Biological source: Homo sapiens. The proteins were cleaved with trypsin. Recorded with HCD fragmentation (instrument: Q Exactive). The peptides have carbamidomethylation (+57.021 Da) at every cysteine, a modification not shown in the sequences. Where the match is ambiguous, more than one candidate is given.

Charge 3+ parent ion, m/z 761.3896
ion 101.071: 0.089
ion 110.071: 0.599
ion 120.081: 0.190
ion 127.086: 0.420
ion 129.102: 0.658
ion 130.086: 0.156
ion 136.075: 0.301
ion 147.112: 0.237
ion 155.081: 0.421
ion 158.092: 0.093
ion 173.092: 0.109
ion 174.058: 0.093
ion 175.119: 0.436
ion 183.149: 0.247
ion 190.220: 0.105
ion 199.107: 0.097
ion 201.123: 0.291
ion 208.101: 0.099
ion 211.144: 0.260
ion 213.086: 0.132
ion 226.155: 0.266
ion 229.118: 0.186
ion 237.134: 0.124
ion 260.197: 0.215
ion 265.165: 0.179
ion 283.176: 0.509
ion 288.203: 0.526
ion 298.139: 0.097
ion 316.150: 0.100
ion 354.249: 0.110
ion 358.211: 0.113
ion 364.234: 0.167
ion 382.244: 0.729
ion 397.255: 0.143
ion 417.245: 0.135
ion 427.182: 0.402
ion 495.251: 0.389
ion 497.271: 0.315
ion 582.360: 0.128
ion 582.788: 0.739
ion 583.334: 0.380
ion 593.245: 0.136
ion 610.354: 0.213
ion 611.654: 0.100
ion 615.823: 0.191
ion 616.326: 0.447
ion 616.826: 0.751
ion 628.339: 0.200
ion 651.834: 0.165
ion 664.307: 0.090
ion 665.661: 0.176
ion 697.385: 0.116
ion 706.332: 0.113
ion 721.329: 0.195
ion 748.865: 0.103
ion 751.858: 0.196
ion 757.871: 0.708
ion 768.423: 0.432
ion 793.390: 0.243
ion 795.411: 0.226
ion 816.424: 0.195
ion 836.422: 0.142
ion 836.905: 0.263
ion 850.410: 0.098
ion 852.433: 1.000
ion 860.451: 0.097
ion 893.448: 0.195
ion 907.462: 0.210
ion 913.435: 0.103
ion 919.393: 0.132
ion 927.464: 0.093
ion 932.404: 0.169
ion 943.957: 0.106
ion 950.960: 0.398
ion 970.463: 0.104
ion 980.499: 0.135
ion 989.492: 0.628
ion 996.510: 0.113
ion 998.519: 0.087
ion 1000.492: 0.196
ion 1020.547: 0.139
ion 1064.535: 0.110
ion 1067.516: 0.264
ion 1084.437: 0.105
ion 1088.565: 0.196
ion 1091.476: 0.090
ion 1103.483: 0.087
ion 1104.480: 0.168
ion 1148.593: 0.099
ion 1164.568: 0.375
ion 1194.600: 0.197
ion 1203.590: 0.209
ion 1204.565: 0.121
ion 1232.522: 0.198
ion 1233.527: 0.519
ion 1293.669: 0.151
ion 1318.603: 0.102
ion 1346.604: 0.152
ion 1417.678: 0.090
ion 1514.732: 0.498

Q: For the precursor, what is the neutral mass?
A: The value is 2281.147 Da, the product of (m/z − 1.00728) and 3.

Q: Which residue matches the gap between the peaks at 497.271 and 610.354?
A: Measured gap 113.083 versus residue mass 113.084: a match to leucine or isoleucine (L/I).

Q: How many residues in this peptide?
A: Residue count: 21.

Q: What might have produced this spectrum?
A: GPKVDISAPDVDVHGPDWHLK
How sure: firm

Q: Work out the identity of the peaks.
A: 110.071: H immonium, 127.086: a2, 129.102: y1-H2O, 130.086: y1-NH3, 147.112: y1, 155.081: b2, 201.123: int. IS, 213.086: int. PD, 226.155: int. PK, 229.118: int. DI, 237.134: int. VH, 260.197: y2, 265.165: b3-H2O, 283.176: b3, 298.139: int. DIS-H2O, 316.150: int. DIS, 354.249: a4, 364.234: b4-H2O, 382.244: b4, 397.255: y3, 427.182: int. PDVD, 495.251: y8++, 497.271: b5, 582.360: a6, 583.334: y4, 610.354: b6, 651.834: y11++, 697.385: b7, 748.865: y13-H2O++, 757.871: y13++, 768.423: b8, 793.390: y14++, 795.411: y6, 836.905: y15++, 850.410: b17++, 852.433: y7, 893.448: y16++, 950.960: y17++, 980.499: b10, 989.492: y8, 1000.492: y18++, 1064.535: y19++, 1088.565: y9, 1194.600: b12, 1203.590: y10, 1293.669: b13, 1417.678: y12, 1514.732: y13

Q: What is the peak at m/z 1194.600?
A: Peak m/z 1194.600 -> b12: the first 12 residues (GPKVDISAPDVD), charge 1+.